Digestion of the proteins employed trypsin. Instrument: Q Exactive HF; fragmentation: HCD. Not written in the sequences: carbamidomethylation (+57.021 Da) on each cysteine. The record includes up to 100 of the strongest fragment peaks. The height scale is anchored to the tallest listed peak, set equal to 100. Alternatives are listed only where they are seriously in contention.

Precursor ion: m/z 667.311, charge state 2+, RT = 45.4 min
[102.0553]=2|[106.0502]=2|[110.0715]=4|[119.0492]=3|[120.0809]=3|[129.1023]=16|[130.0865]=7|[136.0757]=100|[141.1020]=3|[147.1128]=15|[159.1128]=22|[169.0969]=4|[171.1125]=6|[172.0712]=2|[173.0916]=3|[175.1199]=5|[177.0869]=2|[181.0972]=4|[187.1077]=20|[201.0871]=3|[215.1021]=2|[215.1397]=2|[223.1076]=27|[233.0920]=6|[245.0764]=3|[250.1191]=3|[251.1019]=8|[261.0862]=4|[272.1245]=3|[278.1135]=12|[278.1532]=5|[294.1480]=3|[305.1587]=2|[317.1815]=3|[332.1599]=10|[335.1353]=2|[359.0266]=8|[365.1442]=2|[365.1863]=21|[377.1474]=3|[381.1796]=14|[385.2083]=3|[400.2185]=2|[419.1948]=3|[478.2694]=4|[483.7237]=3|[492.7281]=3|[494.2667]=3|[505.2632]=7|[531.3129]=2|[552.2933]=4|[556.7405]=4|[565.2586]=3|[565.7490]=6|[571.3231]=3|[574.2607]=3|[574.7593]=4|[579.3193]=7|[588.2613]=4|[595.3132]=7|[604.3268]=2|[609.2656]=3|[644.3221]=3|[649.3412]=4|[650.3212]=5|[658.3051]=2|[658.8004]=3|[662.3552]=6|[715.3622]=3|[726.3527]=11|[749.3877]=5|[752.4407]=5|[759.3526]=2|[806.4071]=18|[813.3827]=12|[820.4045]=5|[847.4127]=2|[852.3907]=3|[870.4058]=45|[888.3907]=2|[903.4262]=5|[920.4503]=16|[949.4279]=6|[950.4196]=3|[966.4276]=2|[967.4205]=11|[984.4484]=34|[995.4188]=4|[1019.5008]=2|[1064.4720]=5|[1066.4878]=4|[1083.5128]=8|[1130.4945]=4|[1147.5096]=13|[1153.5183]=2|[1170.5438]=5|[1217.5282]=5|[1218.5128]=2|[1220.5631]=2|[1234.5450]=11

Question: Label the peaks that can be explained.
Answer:
147.11,y1 +K
278.15,y2 +M
365.19,y3 +S
478.27,y4 +I
579.32,y5 +T
726.35,y6 +M(+15.99)
813.38,y7 +S
870.41,y8 +G
984.45,y9 +N
492.73,y9²⁺
1147.51,y10 +Y
574.26,y10²⁺
1234.55,y11 +S
187.11,b2 +VS
129.10,y1-H2O
130.09,y1-NH3
662.36,y6-CH4SO
749.39,y7-CH4SO
806.41,y8-CH4SO
852.39,y8-H2O
920.45,y9-CH4SO
967.42,y9-NH3
483.72,y9-H2O²⁺
1083.51,y10-CH4SO
1130.49,y10-NH3
565.26,y10-H2O²⁺
565.75,y10-NH3²⁺
1170.54,y11-CH4SO
1217.53,y11-NH3
609.27,y11-NH3²⁺
169.10,b2-H2O
332.16,b3-H2O
159.11,a2
658.31,parent-H2O²⁺
658.80,parent-NH3²⁺
172.07,internal NG
215.14,internal TI
223.11,internal SY-CO
233.09,internal SY-H2O
250.12,internal YN-CO
251.10,internal SY
278.11,internal YN
335.14,internal YNG
365.14,internal SYN
136.08,immonium Y
574.76,y10²⁺ iso1

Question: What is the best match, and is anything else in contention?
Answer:
- VSYNGSM(+15.99)TISMK, 85%
- VSYNGSMTISM(+15.99)K, 15%

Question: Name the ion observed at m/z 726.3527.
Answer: Peak at m/z 726.3527, assigned y6: the last 6 residues (MTISMK), charge 1+.

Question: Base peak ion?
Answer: The ion immonium Y gives the peak at m/z 136.0757; it corresponds to the immonium ion of tyrosine.